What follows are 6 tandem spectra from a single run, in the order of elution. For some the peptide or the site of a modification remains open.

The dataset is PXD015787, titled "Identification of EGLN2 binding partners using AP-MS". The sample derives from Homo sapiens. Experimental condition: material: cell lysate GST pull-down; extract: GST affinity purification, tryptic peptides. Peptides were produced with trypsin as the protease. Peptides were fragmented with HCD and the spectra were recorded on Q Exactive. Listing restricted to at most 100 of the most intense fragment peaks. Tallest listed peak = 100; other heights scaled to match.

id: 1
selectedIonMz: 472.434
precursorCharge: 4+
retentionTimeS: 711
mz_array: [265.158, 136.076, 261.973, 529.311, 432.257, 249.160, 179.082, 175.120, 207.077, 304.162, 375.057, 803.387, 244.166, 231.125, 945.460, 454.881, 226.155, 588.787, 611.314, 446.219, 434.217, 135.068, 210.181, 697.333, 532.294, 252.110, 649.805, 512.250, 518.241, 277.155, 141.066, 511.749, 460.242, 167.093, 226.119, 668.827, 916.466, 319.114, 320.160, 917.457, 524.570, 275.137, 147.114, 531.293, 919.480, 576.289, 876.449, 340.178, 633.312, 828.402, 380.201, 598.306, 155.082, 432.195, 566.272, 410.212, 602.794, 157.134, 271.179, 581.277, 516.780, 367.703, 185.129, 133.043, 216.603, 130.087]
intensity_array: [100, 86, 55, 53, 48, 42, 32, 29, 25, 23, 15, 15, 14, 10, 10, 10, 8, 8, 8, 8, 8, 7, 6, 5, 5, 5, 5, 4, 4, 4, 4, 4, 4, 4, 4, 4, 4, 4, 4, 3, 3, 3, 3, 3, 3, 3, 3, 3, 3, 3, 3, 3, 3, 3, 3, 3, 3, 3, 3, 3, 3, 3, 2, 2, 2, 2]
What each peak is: no assignments
Plausible peptides: no reliable match

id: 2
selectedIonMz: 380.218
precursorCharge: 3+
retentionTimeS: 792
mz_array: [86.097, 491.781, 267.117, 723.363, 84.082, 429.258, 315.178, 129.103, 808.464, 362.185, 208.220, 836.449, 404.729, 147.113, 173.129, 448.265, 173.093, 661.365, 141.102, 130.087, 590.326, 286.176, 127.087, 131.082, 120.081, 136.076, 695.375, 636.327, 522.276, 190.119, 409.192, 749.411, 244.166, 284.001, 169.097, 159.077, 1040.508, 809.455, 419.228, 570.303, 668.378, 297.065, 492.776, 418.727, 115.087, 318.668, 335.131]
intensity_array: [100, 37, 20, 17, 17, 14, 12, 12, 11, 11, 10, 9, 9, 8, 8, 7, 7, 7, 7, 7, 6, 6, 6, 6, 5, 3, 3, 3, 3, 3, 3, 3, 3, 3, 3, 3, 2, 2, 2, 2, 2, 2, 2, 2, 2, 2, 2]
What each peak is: no assignments
Plausible peptides: unknown

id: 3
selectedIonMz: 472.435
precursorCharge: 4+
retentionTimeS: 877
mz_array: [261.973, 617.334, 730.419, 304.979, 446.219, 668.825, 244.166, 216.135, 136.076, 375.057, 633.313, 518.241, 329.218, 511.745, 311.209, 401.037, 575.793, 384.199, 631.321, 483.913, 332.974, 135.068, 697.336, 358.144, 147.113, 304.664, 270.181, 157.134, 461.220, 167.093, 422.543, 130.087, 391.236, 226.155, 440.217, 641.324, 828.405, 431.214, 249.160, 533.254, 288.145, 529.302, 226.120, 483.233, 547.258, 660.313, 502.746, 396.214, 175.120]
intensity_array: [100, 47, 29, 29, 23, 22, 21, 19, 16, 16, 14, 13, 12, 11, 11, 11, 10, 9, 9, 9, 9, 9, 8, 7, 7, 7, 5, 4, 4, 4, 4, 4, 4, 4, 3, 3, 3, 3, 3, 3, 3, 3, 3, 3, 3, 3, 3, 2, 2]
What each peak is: no assignments
Plausible peptides: no reliable match

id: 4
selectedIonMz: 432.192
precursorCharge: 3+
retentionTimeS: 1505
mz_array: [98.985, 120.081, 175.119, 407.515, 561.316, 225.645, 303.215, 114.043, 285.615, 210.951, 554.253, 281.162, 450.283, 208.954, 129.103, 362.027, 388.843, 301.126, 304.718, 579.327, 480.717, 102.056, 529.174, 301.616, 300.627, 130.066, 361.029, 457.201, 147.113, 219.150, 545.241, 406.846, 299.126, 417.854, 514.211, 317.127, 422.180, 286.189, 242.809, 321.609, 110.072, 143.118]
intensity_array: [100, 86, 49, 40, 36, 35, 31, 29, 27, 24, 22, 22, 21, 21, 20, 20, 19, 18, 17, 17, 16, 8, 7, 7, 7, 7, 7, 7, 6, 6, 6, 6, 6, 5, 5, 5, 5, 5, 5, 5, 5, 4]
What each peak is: no assignments
Plausible peptides: none found

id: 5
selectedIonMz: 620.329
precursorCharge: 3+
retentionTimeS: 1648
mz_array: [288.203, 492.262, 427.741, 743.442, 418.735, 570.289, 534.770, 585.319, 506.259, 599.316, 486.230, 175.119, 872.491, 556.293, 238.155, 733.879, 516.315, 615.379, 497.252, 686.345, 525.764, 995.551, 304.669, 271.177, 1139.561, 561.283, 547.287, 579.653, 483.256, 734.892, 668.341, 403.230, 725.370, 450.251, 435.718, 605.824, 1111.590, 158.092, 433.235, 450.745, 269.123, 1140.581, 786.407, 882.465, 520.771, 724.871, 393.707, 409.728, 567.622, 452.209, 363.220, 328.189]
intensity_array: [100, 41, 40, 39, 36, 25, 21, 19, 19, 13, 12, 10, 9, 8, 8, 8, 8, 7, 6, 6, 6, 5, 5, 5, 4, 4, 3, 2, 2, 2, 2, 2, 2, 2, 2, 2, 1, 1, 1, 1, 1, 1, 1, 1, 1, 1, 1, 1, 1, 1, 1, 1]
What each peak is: no assignments
Plausible peptides: unknown

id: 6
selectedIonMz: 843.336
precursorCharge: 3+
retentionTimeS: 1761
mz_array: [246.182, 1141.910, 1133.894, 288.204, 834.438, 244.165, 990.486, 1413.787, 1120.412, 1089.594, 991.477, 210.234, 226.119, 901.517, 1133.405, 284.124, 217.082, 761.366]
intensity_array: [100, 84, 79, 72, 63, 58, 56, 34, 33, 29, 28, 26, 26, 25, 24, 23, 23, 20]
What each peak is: no assignments
Plausible peptides: not identified